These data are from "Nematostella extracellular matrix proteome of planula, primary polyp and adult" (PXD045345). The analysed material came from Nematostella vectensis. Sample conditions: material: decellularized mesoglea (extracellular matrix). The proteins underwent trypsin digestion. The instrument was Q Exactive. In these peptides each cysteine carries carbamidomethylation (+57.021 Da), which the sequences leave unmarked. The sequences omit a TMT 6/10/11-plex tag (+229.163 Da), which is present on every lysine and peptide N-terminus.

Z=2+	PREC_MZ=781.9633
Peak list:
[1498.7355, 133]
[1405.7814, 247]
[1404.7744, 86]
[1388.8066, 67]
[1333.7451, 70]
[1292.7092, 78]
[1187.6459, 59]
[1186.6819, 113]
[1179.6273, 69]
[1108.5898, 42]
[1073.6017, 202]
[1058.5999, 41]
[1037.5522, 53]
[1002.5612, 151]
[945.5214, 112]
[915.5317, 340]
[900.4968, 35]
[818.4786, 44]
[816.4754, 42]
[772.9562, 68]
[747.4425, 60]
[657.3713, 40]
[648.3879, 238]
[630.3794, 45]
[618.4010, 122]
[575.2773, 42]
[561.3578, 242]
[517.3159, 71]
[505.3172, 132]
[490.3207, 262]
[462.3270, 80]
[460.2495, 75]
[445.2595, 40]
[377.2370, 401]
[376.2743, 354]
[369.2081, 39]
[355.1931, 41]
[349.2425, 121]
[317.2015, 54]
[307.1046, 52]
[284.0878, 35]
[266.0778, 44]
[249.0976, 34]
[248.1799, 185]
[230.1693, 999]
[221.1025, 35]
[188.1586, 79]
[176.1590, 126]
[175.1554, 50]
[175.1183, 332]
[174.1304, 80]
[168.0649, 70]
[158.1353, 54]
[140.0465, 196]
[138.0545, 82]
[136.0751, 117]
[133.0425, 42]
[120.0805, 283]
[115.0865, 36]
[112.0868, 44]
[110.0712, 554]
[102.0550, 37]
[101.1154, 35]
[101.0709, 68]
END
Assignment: FIASPAEIEK, probability 99%
Molecular formula: C67[13C]8H121N13[15N]2O20; Theoretical neutral mass: 1561.9121 Da; Precursor mass error: -0.1 ppm; Cleavages seen: 9 of 9; Termini: one end was not made by the enzyme
What each peak is: 102.0550 (imm E) | 120.0805 (imm F) | 230.1693 (whole tag) | 349.2425 (a1) | 376.2743 (y1) | 377.2370 (b1) | 462.3270 (a2) | 490.3207 (b2) | 505.3172 (y2) | 561.3578 (b3) | 618.4010 (y3) | 630.3794 (b4-H2O) | 648.3879 (b4) | 747.4425 (y4) | 772.9562 (precursor-H2O++) | 816.4754 (b6) | 818.4786 (y5) | 915.5317 (y6) | 945.5214 (b7) | 1002.5612 (y7) | 1058.5999 (b8) | 1073.6017 (y8) | 1186.6819 (y9) | 1187.6459 (b9)